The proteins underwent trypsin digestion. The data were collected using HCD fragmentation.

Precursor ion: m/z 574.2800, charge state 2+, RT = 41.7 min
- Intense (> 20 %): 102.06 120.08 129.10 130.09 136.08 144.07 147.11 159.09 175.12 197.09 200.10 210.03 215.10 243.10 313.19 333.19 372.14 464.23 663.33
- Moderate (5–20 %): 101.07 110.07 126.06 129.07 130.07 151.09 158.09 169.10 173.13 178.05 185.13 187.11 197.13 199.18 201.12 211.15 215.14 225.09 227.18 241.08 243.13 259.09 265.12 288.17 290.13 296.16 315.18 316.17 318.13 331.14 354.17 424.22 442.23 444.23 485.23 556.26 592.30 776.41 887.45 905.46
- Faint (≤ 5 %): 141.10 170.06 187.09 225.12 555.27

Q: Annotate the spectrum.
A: 215.10 a2; 243.10 b2; 333.19 y2; 147.11 y1; 129.10 y1-H2O; 464.23 y3; 372.14 b3; 200.10 int. AQ; 663.33 y5; 130.09 y1-NH3; 102.06 imm E; 313.19 int. LAQ; 159.09 imm W; 225.09 b2-H2O; 776.41 y6; 331.14 int. AQM; 101.07 imm Q; 905.46 y7; 290.13 int. MW-CO; 215.14 int. EL-CO; 316.17 y2-NH3; 592.30 y4; 259.09 int. EE; 318.13 int. MW; 485.23 b4; 243.13 int. EL; 442.23 int. ELAQ; 185.13 int. LA; 241.08 int. EE-H2O; 887.45 y7-H2O; 444.23 y7-H2O 2+; 225.12 int. EL-H2O

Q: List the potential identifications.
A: [+42.0106]-AEELAQMWK
Confidence: 90%

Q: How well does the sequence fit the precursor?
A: The calculated m/z comes out at 574.2762, for an error of +6.5 ppm.